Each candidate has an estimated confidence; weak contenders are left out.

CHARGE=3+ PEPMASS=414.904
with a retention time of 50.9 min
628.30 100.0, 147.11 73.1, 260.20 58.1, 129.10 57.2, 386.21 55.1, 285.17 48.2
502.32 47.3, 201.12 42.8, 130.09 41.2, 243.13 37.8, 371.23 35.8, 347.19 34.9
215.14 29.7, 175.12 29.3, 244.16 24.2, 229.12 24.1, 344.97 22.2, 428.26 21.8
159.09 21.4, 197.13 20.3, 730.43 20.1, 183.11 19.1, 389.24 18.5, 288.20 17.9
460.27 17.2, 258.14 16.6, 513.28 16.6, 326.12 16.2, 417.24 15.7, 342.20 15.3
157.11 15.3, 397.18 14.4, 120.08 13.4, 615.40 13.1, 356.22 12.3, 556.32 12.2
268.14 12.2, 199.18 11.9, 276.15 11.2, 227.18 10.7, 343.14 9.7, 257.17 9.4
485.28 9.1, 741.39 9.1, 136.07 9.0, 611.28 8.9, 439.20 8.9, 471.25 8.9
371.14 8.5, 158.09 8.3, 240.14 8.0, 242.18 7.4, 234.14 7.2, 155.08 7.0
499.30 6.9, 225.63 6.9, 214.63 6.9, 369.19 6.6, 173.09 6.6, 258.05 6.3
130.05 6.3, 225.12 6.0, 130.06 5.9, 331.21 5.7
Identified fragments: {"129.10": "y1-H2O", "130.09": "y1-NH3", "147.11": "y1", "199.18": "internal IL-CO", "201.12": "internal EV-CO", "215.14": "internal LE-CO", "225.12": "internal LE-H2O", "227.18": "internal IL", "229.12": "internal EV", "242.18": "y2-H2O", "243.13": "internal LE", "257.17": "a2", "260.20": "y2", "268.14": "b2-NH3", "285.17": "b2", "342.20": "internal DIL", "356.22": "internal ILE", "371.23": "y3-H2O", "386.21": "a3", "389.24": "y3", "397.18": "b3-NH3", "485.28": "a4", "502.32": "y4", "513.28": "b4", "611.28": "b5-NH3", "615.40": "y5", "628.30": "b5", "730.43": "y6", "741.39": "b6"}
Best match: RQEVDILELK - 99%
Modified residues: none; Elemental formula: C54H95N15O18; Calculated mass: 1241.6980 Da; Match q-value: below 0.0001; Protein: Kinesin-like protein KIF15 (Kif15, Q6P9L6)

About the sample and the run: The sample originates from Mus musculus. Sample details: material: male germ cells; fraction: fraction 1. The protein sample was treated with trypsin for digestion. Instrument: Q Exactive HF; fragmentation: HCD.